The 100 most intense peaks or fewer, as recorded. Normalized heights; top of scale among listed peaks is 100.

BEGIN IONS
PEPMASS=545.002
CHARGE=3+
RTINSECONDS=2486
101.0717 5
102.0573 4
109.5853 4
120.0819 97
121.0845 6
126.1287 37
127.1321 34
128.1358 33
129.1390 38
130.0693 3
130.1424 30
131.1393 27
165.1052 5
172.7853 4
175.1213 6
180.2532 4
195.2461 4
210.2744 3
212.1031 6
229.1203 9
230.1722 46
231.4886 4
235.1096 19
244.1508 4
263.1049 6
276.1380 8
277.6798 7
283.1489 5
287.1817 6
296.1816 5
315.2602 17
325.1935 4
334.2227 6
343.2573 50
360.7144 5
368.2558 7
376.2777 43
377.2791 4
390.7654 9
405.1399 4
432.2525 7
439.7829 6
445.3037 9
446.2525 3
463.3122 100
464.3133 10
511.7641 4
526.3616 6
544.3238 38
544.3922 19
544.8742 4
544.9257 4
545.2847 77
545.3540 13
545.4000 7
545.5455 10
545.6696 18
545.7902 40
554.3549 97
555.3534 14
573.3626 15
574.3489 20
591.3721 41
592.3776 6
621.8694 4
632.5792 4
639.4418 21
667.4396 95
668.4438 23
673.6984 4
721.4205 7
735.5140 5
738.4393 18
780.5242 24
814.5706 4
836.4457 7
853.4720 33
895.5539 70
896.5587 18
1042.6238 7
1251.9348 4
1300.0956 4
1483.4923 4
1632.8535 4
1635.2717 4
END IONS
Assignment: (+229.16)-LPNLLDFQSK(+229.16)
Confidence: almost certain
Formula: C70[13C]8H127N15[15N]2O20
Bond coverage: 8 of 9
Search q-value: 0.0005
Order not shown by the fragments: P2-N3
Peak labels: 376.2777 y1 | 463.3122 y2 | 591.3721 y3 | 738.4393 y4 | 853.4720 y5 | 343.2573 b1 | 554.3549 b3 | 667.4396 b4 | 780.5242 b5 | 895.5539 b6 | 1042.6238 b7 | 445.3037 y2-H2O | 573.3626 y3-H2O | 574.3489 y3-NH3 | 287.1817 y3-H2O++ | 721.4205 y4-NH3 | 836.4457 y5-NH3 | 315.2602 a1 | 526.3616 a3 | 639.4418 a4 | 212.1031 int. PN | 229.1203 int. LD | 235.1096 int. DF-CO | 263.1049 int. DF | 276.1380 int. FQ | 101.0717 imm. Q | 120.0819 imm. F | 230.1722 cleaved tag | 126.1287 reporter ion | 127.1321 reporter ion | 128.1358 reporter ion | 129.1390 reporter ion | 130.1424 reporter ion | 131.1393 reporter ion | 121.0845 imm. F M+1 | 377.2791 y1 M+1 | 464.3133 y2 M+1 | 555.3534 b3 M+1 | 592.3776 y3 M+1 | 668.4438 b4 M+1 | 896.5587 b6 M+1

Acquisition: Proteins were proteolysed with trypsin. Fragmentation | HCD.